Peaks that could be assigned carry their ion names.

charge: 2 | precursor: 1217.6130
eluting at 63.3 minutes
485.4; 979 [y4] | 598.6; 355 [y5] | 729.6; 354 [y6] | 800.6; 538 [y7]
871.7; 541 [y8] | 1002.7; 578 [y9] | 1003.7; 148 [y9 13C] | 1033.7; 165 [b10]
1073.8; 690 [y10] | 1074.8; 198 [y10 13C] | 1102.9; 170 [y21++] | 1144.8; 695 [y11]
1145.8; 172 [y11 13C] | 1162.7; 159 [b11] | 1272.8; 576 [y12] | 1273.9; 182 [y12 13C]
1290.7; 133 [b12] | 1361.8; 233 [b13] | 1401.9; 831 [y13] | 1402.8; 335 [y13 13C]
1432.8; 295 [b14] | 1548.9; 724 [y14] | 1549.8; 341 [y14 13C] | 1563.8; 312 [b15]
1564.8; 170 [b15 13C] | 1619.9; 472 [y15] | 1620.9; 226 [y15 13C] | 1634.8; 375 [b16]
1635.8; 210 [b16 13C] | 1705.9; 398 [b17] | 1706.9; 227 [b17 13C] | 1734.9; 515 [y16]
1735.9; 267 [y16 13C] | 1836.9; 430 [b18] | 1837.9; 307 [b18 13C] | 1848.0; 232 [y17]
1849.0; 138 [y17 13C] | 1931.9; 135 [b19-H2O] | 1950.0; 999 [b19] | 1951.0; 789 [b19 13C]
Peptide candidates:
* VMGLGELDAFEQAAMAAMLPQLK - 0.99
Modified residues: none; Mass error: +0.3 ppm; Share of listed intensity explained: 100%; Bonds covered: 15 of 22; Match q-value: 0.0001; Protein: malate dehydrogenase (MDH2, P93106); Position in protein: 315-337; Organism: Chlamydomonas reinhardtii; Precursor neutral mass: 2433.211 Da; Residues whose order the peaks leave open: V1-M2, G3-E6, P20-K23

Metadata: organism=Chlamydomonas reinhardtii. The sample: run type: fraction series; material: whole cells; fraction: 50. The proteins were cleaved with trypsin. Fragment ions were generated by CID. Low-resolution MS/MS; allow 0.5 m/z on fragment masses.